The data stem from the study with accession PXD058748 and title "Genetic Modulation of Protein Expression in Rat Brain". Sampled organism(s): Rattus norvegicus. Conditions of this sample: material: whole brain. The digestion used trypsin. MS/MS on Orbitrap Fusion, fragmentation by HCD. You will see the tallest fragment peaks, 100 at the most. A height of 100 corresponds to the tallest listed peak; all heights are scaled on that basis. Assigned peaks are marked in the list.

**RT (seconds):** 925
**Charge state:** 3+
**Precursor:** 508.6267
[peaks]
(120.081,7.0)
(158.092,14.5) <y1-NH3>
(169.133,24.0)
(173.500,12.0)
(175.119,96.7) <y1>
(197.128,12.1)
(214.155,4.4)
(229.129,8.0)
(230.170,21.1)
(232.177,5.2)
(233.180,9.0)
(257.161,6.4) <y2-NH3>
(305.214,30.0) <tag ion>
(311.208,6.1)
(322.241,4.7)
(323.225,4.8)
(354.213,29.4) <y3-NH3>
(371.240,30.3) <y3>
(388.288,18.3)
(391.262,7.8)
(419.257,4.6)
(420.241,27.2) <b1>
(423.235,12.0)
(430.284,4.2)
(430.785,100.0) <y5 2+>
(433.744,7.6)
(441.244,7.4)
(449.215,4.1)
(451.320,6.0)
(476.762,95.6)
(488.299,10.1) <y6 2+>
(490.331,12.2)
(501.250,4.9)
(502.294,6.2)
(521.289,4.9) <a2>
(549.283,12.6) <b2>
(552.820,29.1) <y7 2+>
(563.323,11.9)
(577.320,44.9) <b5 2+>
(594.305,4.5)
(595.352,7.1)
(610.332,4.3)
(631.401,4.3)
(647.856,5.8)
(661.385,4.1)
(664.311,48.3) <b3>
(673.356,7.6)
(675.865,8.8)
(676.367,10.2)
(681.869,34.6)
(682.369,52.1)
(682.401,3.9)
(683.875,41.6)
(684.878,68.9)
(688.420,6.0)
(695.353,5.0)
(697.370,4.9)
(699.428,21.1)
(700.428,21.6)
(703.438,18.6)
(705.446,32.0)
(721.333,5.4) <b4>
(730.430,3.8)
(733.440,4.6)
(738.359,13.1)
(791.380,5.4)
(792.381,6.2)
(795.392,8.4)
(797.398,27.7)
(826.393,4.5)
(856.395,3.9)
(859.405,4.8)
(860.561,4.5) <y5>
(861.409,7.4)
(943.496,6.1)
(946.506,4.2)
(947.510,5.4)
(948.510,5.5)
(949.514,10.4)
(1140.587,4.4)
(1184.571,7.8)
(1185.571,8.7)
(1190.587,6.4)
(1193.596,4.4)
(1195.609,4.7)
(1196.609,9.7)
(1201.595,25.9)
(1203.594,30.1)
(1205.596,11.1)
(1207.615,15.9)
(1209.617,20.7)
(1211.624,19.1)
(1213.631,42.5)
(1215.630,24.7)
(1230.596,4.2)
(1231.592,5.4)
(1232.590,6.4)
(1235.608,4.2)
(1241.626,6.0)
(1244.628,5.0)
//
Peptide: (tmtpro)-DEDGK(tmtpro)PVR
Chance of being right: 99%
Formula: C53[13C]14H112N14[15N]4O21
Calculated mass: 1522.8601 Da
Share of listed intensity explained: 31%
Stretches of unproven order: P6-V7